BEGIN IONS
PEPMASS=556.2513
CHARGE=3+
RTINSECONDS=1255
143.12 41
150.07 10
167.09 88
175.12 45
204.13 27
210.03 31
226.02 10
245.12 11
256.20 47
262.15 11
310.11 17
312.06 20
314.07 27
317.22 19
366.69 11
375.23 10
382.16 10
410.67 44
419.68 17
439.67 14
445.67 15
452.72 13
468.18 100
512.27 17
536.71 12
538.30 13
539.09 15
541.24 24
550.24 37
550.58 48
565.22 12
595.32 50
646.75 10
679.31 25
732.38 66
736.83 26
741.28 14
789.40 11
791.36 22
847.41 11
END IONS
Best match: no peptide assigned
Neutral mass: 1665.732 Da

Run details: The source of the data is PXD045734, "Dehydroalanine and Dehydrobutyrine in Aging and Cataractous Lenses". The sample was obtained from Homo sapiens. The peptides come from proteins digested with trypsin. Recorded with HCD fragmentation (instrument: Q Exactive).